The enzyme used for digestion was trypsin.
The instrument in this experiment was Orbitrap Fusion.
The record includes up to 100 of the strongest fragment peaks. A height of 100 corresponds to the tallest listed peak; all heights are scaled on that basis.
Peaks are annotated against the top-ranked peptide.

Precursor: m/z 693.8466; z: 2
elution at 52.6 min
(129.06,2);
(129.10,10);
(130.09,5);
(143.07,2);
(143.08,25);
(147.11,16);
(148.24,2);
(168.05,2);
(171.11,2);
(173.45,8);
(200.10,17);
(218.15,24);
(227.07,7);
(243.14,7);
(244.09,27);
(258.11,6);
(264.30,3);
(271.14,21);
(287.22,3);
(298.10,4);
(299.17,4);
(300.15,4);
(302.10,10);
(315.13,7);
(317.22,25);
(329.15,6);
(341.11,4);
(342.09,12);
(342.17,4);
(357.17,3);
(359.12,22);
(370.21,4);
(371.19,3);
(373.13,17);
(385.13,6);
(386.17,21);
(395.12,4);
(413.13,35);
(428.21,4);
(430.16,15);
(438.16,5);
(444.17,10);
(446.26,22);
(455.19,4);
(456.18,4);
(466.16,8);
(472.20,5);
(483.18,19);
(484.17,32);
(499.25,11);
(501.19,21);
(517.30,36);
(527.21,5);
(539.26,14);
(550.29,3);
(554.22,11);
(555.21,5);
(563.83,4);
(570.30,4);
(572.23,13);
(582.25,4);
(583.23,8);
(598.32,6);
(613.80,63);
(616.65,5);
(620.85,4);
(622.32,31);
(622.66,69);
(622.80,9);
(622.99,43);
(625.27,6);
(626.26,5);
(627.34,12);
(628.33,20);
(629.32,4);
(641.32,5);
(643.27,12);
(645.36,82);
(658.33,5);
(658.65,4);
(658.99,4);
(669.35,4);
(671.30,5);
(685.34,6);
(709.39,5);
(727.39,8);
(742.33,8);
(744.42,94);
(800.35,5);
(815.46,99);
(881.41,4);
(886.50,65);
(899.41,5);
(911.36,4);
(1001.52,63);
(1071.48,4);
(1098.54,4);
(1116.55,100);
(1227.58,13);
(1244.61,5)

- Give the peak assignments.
  y1 +K: 147.11
y2 +A: 218.15
y3 +V: 317.22
y4 +E: 446.26
y5 +A: 517.30
y6 +Q: 645.36
y7 +V: 744.42
y8 +A: 815.46
y9 +A: 886.50
y10 +D: 1001.52
y11 +D: 1116.55
y12 +Q: 1244.61
y12²⁺: 622.80
y13²⁺ +A: 658.33
b2 +AA: 143.08
b3 +Q: 271.14
b4 +D: 386.17
b5 +D: 501.19
b6 +A: 572.23
b7 +A: 643.27
b8 +V: 742.33
y1-H2O: 129.10
y1-NH3: 130.09
y6-H2O: 627.34
y6-NH3: 628.33
y11-H2O: 1098.54
y12-NH3: 1227.58
y12-H2O²⁺: 613.80
b5-H2O: 483.18
b5-NH3: 484.17
b6-H2O: 554.22
b6-NH3: 555.21
a3: 243.14
precursor-NH3²⁺: 685.34
int(AV): 171.11
int(AQ): 200.10
int(QD): 244.09
int(DAA): 258.11
int(AVQ): 299.17
int(DDA): 302.10
int(AQD): 315.13
int(QAE): 329.15
int(DAAV): 357.17
int(QDD): 359.12
int(AAVQ): 370.21
int(AEVA): 371.19
int(DDAA): 373.13
int(VQAE): 428.21
int(AQDD): 430.16

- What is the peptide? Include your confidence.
  AAQDDAAVQAEVAK (prob. 0.99)

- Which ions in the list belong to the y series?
  y1, y2, y3, y4, y5, y6, y7, y8, y9, y10, y11, y12 and y13.

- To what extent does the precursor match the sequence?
  Using the theoretical m/z of 693.8466, one obtains an error of 0.0 ppm.